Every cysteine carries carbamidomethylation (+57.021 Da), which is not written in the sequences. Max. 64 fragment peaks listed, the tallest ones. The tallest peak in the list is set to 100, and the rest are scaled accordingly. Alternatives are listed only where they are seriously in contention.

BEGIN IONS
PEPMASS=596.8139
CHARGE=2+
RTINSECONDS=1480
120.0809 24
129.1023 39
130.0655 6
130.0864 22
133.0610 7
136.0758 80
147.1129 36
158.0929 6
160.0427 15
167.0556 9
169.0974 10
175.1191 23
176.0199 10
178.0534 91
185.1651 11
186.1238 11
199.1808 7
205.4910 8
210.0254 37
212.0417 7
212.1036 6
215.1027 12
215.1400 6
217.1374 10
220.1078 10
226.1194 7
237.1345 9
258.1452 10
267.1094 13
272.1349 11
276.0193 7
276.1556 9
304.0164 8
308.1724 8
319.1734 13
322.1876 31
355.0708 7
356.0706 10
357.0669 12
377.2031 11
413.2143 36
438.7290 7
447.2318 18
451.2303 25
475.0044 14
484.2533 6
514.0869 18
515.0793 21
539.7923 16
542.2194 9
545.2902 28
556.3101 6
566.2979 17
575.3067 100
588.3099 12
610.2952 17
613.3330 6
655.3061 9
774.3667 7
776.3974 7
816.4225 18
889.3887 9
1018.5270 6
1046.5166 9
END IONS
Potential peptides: {"NPQLIIDTEK with a sodium ion in place of a proton (+21.982 Da) (unlocalised)": "weak, 40%"}
Observed mass: 1191.613 Da
Annotation: 129.1023 y1-H2O; 147.1129 y1; 130.0864 y1-NH3; 816.4225 b7; 539.7923 y9²⁺; 377.2031 y3; 258.1452 y2-H2O; 276.1556 y2; 1046.5166 b9; 212.1036 b2

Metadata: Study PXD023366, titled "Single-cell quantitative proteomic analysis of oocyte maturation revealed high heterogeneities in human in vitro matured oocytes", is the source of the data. Sample source (organism): Homo sapiens. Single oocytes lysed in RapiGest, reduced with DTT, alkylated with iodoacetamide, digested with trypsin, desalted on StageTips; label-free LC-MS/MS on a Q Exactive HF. Sample conditions: material: oocyte (single cell); time: germinal vesicle stage; treatment: none (immature). Digestion of the proteins employed trypsin. Instrument: Q Exactive HF (fragmentation by HCD).